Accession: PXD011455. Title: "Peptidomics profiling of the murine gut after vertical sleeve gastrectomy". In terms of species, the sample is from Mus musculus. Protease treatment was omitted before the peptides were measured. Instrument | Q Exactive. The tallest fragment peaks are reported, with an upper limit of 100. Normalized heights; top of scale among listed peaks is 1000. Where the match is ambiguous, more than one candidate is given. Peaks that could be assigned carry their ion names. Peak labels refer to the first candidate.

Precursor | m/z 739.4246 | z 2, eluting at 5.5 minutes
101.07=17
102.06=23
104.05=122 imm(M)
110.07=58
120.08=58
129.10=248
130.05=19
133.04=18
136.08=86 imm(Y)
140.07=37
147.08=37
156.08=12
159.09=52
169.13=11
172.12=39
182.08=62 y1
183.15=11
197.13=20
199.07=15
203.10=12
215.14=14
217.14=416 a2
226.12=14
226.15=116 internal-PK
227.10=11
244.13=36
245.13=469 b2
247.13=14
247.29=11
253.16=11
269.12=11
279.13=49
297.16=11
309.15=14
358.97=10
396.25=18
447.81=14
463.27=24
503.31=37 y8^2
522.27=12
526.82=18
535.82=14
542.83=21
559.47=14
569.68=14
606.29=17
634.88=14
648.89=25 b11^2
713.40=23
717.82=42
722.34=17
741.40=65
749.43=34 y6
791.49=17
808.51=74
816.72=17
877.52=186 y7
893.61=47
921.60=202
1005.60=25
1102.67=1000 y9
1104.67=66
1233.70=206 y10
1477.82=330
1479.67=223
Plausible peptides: {"MLMPKKNRIAIY": "99%"}
PTMs: none
Elemental formula: C67H116N18O15S2
Explained intensity: 55%
Cleavages seen: 6 of 11
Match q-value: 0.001
Observed mass: 1476.835 Da
Residues the ladder does not order: M1-L2, N7-I11